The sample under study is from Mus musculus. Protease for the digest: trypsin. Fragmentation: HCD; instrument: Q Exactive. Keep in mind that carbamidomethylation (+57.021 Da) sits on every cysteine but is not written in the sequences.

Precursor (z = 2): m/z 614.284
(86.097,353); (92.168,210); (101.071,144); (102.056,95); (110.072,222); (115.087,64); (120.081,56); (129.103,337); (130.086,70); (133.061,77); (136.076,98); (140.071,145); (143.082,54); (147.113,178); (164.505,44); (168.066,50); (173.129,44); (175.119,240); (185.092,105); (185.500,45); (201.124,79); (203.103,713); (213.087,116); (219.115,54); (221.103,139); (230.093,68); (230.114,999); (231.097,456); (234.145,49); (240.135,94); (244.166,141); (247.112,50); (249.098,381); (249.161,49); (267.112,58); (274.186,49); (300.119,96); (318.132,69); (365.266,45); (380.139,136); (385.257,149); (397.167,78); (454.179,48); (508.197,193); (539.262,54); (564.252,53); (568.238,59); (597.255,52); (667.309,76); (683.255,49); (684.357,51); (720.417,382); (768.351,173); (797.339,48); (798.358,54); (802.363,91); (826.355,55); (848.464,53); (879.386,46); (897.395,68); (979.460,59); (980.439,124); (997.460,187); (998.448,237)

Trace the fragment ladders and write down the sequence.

The precursor is at m/z 614.284, its charge is 2+, and its neutral mass is 1226.553 Da.

Reading the y ions from the C-terminus, with water plus a proton (19.018) as the start:
y1 133.061: +114.043 = N
y2 230.114: +97.053 = P
y ion 539.262: +309.148 = an unread stretch
y ion 797.339: +258.077 = tentatively E + E
y ion 997.460: +200.121 = a mass that would fit L/I + S, or T + V
MH+ minus the last y ion: 230.10 = a mass that would fit E + T, or M + V

Take a proton (1.007) as the start and read the b series from the N-terminus:
b2 231.097: +230.090 = a mass that would fit E + T, or M + V
b3 318.132: +87.035 = S
b ion 826.355: +508.223 = an unread stretch
b ion 897.395: +71.040 = A
b ion 998.448: +101.053 = T
Delta (MH+ - H2O - last b): 211.10 = a mass that would fit N + P

The complement of y 797.339 lies 113.10 from b 318.132: L/I
The complement of y 539.262 lies 137.05 from b 826.355: H

So far the sequence reads [230.090]SL[258.077]HATPN, with masses in place of the unread parts. I and L are not distinguished.

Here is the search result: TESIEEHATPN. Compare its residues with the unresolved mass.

230.090: TE, 230.090 by calculation
258.077: EE, 258.085 by calculation
Peptide mass: 1226.542 Da (calculated).

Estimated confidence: 0.99
Fragment assignments: 86.097: L/I immonium; 102.056: E immonium; 110.072: H immonium; 133.061: y1; 173.129: internal SI-CO; 201.124: internal SI; 203.103: a2; 213.087: b2-H2O; 230.114: y2; 231.097: b2; 300.119: b3-H2O; 318.132: b3; 539.262: y5; 797.339: y7; 798.358: a7; 826.355: b7; 879.386: b8-H2O; 897.395: b8; 979.460: y9-H2O; 980.439: b9-H2O; 997.460: y9; 998.448: b9